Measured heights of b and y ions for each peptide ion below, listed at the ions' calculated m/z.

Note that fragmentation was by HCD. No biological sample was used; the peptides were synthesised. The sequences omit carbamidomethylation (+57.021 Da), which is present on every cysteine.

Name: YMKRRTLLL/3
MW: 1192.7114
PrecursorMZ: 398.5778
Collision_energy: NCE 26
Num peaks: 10
132.102 373 y1
245.186 30 y2
295.111 9 b2
386.264 16 y6^2
418.732 36 b6^2
450.311 259 y7^2
475.274 346 b7^2
515.831 672 y8^2
531.816 999 b8^2
949.540 8 b7

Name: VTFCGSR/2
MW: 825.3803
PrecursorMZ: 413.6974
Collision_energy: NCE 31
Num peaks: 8
175.119 535 y1
201.123 192 b2
240.105 15 y4^2
313.639 98 y5^2
319.172 229 y3
479.203 531 y4
626.271 999 y5
727.319 591 y6

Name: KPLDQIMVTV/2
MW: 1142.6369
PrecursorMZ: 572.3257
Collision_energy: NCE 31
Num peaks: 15
118.086 171 y1
219.134 999 y2
226.155 20 b2
291.666 13 b5^2
318.202 42 y3
339.239 36 b3
348.208 42 b6^2
413.728 45 b7^2
463.262 8 b8^2
513.786 113 b9^2
582.325 112 b5
695.409 471 b6
826.449 634 b7
925.518 640 b8
1026.565 117 b9

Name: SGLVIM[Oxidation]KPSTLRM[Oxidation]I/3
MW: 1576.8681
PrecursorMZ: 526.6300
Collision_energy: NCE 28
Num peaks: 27
132.102 2 y1
145.061 56 b2
258.145 425 b3
279.137 6 y2
325.189 3 y5^2
357.213 105 b4
417.231 25 y7^2
421.744 3 b8^2
435.238 17 y3
470.297 13 b5
481.279 92 y8^2
548.323 16 y4
554.796 283 y9^2
572.326 5 b11^2
611.338 999 y10^2
617.333 8 b6
649.370 14 y5
650.376 7 b12^2
660.873 893 y11^2
717.415 95 y12^2
723.894 3 b13^2
736.402 22 y6
745.428 3 b7
745.925 69 y13^2
833.455 235 y7
961.550 47 y8
1108.585 8 y9

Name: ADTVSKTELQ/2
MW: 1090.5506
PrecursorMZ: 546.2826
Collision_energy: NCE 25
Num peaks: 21
147.076 478 y1
187.071 227 b2
260.160 126 y2
288.119 314 b3
387.187 76 b4
402.727 11 y7^2
416.706 27 b8^2
453.251 78 y8^2
473.248 35 b9^2
474.219 47 b5
490.251 29 y4
510.764 15 y9^2
602.314 26 b6
618.346 136 y5
703.362 27 b7
705.378 999 y6
804.446 273 y7
832.405 215 b8
905.494 185 y8
945.489 348 b9
1020.521 16 y9

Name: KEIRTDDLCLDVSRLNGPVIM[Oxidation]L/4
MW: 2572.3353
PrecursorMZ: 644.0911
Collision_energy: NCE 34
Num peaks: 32
132.102 466 y1
258.145 28 b2
279.137 739 y2
371.229 21 b3
372.206 39 b6^2
392.221 113 y3
429.719 162 b7^2
486.261 160 b8^2
527.330 12 b4
566.277 361 b9^2
567.958 44 b14^3
605.652 35 b15^3
622.819 169 b10^2
643.667 173 b16^3
662.674 999 b17^3
680.332 338 b11^2
695.025 106 b18^3
728.048 110 b19^3
729.867 60 b12^2
743.405 71 b6
773.383 21 b13^2
851.433 48 b14^2
858.432 120 b7
907.975 45 b15^2
964.997 67 b16^2
971.516 108 b8
993.507 905 b17^2
1042.034 16 b18^2
1091.568 575 b19^2
1131.546 29 b9
1148.110 64 b20^2
1359.657 18 b11

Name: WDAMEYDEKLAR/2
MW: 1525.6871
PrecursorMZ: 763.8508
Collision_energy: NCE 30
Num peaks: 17
175.119 211 y1
246.156 168 y2
302.114 556 b2
359.240 144 y3
373.151 722 b3
487.335 157 y4
512.259 45 y8^2
577.779 290 y9^2
613.298 664 y10^2
616.378 401 y5
670.811 319 y11^2
731.405 726 y6
894.468 955 y7
1023.511 999 y8
1154.551 603 y9
1225.588 647 y10
1340.615 276 y11

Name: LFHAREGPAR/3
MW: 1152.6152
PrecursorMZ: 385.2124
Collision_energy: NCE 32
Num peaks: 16
172.108 13 y3^2
175.119 188 y1
200.619 3 y4^2
246.156 18 y2
261.160 13 b2
377.703 2 b6^2
378.709 522 y7^2
398.219 21 b3
400.230 148 y4
447.239 999 y8^2
469.256 2 b4
520.773 644 y9^2
529.273 92 y5
625.357 13 b5
685.374 4 y6
756.411 7 y7

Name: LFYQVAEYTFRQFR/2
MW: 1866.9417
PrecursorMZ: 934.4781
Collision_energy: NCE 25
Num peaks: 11
175.119 724 y1
261.160 498 b2
450.246 619 y3
509.267 257 y7^2
552.282 366 b4
606.347 240 y4
651.350 257 b5
804.402 258 y12^2
851.430 537 b7
1017.526 999 y7
1693.837 602 b13